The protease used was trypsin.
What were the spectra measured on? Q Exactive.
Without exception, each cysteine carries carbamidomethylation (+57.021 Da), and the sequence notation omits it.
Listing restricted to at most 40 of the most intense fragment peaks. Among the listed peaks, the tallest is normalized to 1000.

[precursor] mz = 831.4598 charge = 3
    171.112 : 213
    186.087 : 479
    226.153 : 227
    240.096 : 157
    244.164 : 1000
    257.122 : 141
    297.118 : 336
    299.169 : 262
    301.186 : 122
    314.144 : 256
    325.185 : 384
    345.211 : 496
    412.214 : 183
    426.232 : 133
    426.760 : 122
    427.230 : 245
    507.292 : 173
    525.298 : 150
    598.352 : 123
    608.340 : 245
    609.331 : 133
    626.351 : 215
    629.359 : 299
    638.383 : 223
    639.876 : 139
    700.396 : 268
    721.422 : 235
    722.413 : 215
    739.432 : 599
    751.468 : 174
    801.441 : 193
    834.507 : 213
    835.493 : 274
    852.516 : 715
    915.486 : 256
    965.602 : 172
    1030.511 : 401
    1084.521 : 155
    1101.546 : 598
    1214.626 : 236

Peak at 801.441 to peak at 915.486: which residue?
The difference is 114.045, which corresponds to asparagine (N), residue mass 114.043.

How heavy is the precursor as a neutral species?
2491.358 Da, where the mass equals 3 times (m/z − 1.00728).

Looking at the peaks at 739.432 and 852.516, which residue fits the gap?
Gap 113.084: leucine or isoleucine (L/I), residue mass 113.084.

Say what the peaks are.
- y2, 244.164
- y3, 345.211
- y6, 629.359
- y7, 700.396
- y8, 801.441
- y9, 915.486
- y10, 1030.511
- y11, 1101.546
- y12, 1214.626
- b4, 426.232
- b6, 626.351
- b7, 739.432
- b8, 852.516
- b9, 965.602
- y2-18, 226.153
- y11-17, 1084.521
- b6-18, 608.340
- b7-18, 721.422
- b8-18, 834.507
- b8-17, 835.493
- a2, 171.112
- a6, 598.352
- internal-GQ, 186.087
- internal-QQ, 257.122
- internal-LGQ, 299.169
- internal-GQQ, 314.144
- internal-PLN, 325.185
- internal-PLNS, 412.214
- internal-LGQQ, 427.230
- internal-PLNSI, 525.298
- internal-PLNSIL, 638.383

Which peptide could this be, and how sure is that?
TPLNSILILGQQLADNTAGNLTPK 99%

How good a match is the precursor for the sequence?
The computed m/z is 831.4621; the error is therefore -2.8 ppm.